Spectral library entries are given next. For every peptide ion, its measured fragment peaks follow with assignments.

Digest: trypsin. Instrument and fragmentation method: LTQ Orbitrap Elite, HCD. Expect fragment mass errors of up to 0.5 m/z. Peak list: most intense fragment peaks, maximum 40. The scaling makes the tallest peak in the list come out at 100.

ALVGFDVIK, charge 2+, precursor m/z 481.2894
120.05 : 14 imm F,
129.08 : 10 y1-18,
130.10 : 4,
147.11 : 8 y1,
157.10 : 100 a2,
158.13 : 6,
185.13 : 63 b2,
186.16 : 4,
187.16 : 2,
213.13 : 3,
231.12 : 3,
239.22 : 4,
260.22 : 10 y2,
284.19 : 3 b3,
320.12 : 9,
359.33 : 8 y3,
362.17 : 4,
371.13 : 2,
389.42 : 11 y7^2,
391.19 : 5,
419.23 : 23,
420.20 : 4,
421.25 : 2,
474.37 : 5 y4,
490.30 : 7,
504.31 : 3,
518.28 : 10,
519.21 : 3,
524.22 : 2,
532.30 : 7,
603.40 : 3,
621.41 : 10 y5,
622.35 : 3 y5 13C,
631.40 : 4,
678.42 : 74 y6,
679.40 : 26 y6 13C,
776.87 : 3,
777.50 : 82 y7,
778.48 : 33 y7 13C,
810.47 : 5
ID confidence: confident

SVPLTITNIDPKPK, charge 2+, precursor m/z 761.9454
147.11 : 13 y1,
159.11 : 35 a2,
183.17 : 37,
187.09 : 15 b2,
211.12 : 34,
226.20 : 20 y2-18,
244.19 : 53 y2,
294.25 : 21,
312.20 : 30,
431.13 : 13,
445.21 : 14,
469.36 : 100 y4,
470.26 : 22 y4 13C,
593.20 : 13,
640.30 : 14,
660.08 : 15 y12-18^2,
662.07 : 13,
668.95 : 66 y12^2,
669.64 : 13,
673.98 : 16,
681.33 : 25,
697.44 : 14 y6,
705.91 : 40,
730.43 : 31,
744.45 : 13,
780.43 : 15,
811.42 : 13 y7,
868.54 : 36,
869.64 : 21,
912.55 : 42 y8,
913.54 : 16 y8 13C,
980.53 : 51,
1025.65 : 26 y9,
1079.62 : 16,
1126.73 : 45 y10,
1127.70 : 21 y10 13C,
1249.74 : 16,
1313.73 : 14,
1336.88 : 17 y12,
1337.80 : 13 y12 13C
ID confidence: confident

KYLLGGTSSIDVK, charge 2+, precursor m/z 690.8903
129.09 : 100 y1-18,
130.12 : 24,
136.07 : 53 imm Y,
147.18 : 28 y1,
246.13 : 48 y2,
249.20 : 73,
275.17 : 19 b2-17,
277.25 : 47,
384.05 : 20,
385.12 : 19,
387.48 : 27,
405.20 : 27 b3,
408.17 : 18,
413.11 : 19,
486.18 : 19,
500.95 : 20,
503.49 : 20,
543.60 : 20,
553.08 : 38,
556.18 : 22,
573.32 : 22,
609.00 : 24,
618.25 : 21,
669.09 : 19,
672.20 : 19,
681.64 : 27,
682.51 : 23,
707.30 : 20,
806.50 : 19 y8,
863.40 : 55 y9,
934.57 : 23,
976.44 : 31 y10,
991.57 : 45,
992.57 : 23,
1038.66 : 19,
1089.75 : 35 y11,
1104.64 : 48,
1105.67 : 26,
1135.73 : 33 b11,
1252.77 : 28 y12
ID confidence: confident

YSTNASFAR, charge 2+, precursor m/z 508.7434
136.06 : 100,
137.08 : 5,
175.14 : 11 y1,
178.12 : 8,
201.15 : 4,
205.12 : 6,
216.16 : 7,
223.15 : 36 a2,
233.05 : 11 b2-18,
246.13 : 7 y2,
251.08 : 23 b2,
334.20 : 9 b3-18,
357.29 : 4,
366.26 : 9,
374.80 : 25 y7-18^2,
383.86 : 6 y7^2,
393.27 : 16 y3,
400.51 : 4,
409.40 : 16,
418.44 : 4,
442.24 : 4,
480.29 : 42 y4,
481.32 : 9 y4 13C,
482.43 : 5,
491.30 : 7,
500.02 : 8 precursor-18^2,
551.34 : 39 y5,
552.31 : 8 y5 13C,
648.33 : 5 y6-17,
665.34 : 39 y6,
666.34 : 15 y6 13C,
749.40 : 6 y7-17,
766.45 : 63 y7,
767.47 : 20 y7 13C,
817.44 : 7,
818.38 : 5,
835.45 : 5 y8-18,
836.44 : 5 y8-17,
853.44 : 42 y8,
854.43 : 19 y8 13C
ID confidence: confident